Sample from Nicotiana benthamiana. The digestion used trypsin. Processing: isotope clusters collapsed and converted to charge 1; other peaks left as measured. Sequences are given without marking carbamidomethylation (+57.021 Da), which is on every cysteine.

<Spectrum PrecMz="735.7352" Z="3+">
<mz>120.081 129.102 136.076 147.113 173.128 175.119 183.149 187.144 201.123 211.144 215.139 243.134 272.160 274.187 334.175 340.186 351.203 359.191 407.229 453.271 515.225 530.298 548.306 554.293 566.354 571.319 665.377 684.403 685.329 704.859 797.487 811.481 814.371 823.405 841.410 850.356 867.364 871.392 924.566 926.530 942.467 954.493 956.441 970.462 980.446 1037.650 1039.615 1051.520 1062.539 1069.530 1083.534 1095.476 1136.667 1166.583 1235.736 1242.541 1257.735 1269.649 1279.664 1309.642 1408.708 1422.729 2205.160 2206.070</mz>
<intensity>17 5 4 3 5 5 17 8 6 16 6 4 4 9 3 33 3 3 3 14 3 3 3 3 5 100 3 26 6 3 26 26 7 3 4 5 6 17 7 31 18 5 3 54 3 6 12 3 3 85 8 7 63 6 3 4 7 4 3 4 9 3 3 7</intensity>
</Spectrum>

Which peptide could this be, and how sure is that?
FTEHGIEGVVPLELLPAEVR
Match probability: 99%
Could also be: none in contention

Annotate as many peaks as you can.
120.081 imm(F)
175.119 y1
183.149 internal-PL-28
211.144 internal-PL
215.139 internal-IE-28
243.134 internal-IE
274.187 y2
340.186 internal-PLE
453.271 internal-PLEL
515.225 b4
554.293 y5-17
566.354 internal-PLELL
571.319 y5
684.403 y6
685.329 b6
704.859 b13^2
797.487 y7
814.371 b7
871.392 b8
926.530 y8
942.467 a9
970.462 b9
1039.615 y9
1051.520 b10-18
1069.530 b10
1136.667 y10
1166.583 b11
1235.736 y11
1279.664 b12
1408.708 b13

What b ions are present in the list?
b4, b6, b7, b8, b9, b10, b11, b12 and b13.

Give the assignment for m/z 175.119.
At m/z 175.119: y1, corresponding to the last residue (R), charge 1+.

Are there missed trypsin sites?
It has none.